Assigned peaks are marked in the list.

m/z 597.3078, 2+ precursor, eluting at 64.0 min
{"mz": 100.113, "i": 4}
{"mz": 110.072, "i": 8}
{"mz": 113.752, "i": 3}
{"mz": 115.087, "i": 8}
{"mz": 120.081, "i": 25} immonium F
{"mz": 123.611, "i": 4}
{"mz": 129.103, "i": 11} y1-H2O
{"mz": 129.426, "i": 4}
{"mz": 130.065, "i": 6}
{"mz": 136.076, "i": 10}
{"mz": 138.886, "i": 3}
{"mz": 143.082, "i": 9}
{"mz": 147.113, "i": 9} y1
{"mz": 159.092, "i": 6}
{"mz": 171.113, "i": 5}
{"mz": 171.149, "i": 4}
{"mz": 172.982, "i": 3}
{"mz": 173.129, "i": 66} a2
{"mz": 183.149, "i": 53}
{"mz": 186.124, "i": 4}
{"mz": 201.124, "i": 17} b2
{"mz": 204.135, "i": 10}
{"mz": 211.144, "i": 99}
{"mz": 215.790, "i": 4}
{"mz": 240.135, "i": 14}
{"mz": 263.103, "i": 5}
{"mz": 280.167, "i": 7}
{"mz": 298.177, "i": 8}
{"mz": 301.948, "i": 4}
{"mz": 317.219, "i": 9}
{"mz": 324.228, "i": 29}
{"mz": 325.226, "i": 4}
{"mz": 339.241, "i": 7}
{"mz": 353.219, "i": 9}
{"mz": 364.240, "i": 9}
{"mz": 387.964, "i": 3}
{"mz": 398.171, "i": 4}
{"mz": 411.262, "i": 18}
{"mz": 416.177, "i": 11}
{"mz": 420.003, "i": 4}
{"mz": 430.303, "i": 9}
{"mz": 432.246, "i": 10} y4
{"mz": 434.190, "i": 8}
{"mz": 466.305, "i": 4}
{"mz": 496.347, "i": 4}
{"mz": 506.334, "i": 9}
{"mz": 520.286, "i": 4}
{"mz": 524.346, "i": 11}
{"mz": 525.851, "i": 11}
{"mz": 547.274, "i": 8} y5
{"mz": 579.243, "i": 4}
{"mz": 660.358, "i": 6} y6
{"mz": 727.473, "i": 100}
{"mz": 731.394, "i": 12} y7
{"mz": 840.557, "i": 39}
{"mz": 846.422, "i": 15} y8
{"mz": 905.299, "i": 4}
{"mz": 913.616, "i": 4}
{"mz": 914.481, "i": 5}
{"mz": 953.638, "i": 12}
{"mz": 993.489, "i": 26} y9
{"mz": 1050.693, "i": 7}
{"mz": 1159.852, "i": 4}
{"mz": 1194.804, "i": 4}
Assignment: SIFDALDGIDK - 99%
Modifications: none; Calculated mass: 1192.5976 Da; Precursor error: +2.9 ppm; Explained intensity: 25%; Backbone bonds with an ion: 7 of 10; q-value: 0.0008; Protein's organism: Mycobacterium tuberculosis; Precursor neutral mass: 1192.601 Da; Order not fixed by the main ion series: S1-I2, G8-D10

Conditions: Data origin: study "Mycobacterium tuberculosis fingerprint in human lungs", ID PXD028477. Species in the dataset: Homo sapiens and Mycobacterium tuberculosis H37Rv. Sample conditions: material: exhaled breath condensate; extract: total protein, trypsin digest. Digestion protease: trypsin. The instrument used was Q Exactive HF-X.